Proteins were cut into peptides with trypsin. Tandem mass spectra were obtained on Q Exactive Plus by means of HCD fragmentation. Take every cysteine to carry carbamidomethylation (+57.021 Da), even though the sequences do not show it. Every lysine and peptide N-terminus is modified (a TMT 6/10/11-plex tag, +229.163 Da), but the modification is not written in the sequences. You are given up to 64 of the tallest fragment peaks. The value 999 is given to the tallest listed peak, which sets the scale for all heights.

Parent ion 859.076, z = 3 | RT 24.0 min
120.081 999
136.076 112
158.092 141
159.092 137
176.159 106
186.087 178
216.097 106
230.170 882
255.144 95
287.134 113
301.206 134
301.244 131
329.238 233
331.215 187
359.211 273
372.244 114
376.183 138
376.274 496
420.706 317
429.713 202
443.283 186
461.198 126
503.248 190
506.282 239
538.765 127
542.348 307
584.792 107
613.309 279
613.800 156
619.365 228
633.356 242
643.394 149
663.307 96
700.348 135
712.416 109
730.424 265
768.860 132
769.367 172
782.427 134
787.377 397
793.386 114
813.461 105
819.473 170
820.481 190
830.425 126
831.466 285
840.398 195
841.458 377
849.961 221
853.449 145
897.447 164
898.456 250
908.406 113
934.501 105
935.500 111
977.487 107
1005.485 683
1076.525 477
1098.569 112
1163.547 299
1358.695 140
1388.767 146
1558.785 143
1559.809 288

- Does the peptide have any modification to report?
  Nope.

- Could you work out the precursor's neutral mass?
  2574.206 Da, calculated as (m/z − 1.00728) × 3.

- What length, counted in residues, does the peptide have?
  Residues: 19.

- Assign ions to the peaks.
  - 376.274: y(1)
- 633.356: y(3)
- 793.386: y(4)
- 908.406: y(5)
- 768.860: y(11)++
- 782.427: b(6)
- 853.449: b(7)
- 584.792: b(9)++
- 613.309: b(10)++
- 120.081: Imm-F
- 159.092: Imm-W
- 230.170: whole tag
- 769.367: y(11)++ isotope

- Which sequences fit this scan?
  HGPGGFAWEGAEELDCPCK
Certainty: 99%
Not ruled out: none found

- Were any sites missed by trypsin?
  Zero.

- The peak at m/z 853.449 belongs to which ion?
  m/z 853.449 is labelled b(7), which refers to the first 7 residues (HGPGGFA), charge 1+.